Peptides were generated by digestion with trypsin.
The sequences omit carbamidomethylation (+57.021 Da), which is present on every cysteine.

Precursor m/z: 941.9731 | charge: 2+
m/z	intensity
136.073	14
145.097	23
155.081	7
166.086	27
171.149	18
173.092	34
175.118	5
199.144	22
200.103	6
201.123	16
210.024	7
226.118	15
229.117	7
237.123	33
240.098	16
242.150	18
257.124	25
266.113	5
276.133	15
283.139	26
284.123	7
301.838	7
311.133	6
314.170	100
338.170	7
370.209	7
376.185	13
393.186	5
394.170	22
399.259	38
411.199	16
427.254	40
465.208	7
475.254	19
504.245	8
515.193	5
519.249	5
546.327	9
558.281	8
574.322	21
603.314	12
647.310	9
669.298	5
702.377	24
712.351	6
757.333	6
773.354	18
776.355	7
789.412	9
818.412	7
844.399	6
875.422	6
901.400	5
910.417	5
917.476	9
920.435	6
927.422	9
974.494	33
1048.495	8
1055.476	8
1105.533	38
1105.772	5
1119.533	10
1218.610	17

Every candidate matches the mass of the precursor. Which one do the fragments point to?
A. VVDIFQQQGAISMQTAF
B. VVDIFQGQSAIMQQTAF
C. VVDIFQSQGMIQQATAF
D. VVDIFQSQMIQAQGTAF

(C)
Matched fragment ions of the b and y series: 8 for A, 9 for B, 13 for C and 11 for D.

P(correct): 99%
Labelled peaks:
166.086  y1+
237.123  y2+
338.170  y3+
199.144  b2+
314.170  b3+
427.254  b4+
574.322  b5+
702.377  b6+
789.412  b7+
917.476  b8+
974.494  b9+
1105.533  b10+
1218.610  b11+
647.310  y6-H2O+
171.149  a2+
399.259  a4+
546.327  a5+
145.097  internal-AT-CO
155.081  internal-AT-H2O
173.092  internal-AT
200.103  internal-QA
201.123  internal-DI-CO
229.117  internal-DI
242.150  internal-IQ
257.124  internal-QQ
276.133  internal-FQ
370.209  internal-IQQ
376.185  internal-DIF
475.254  internal-VDIF
504.245  internal-DIFQ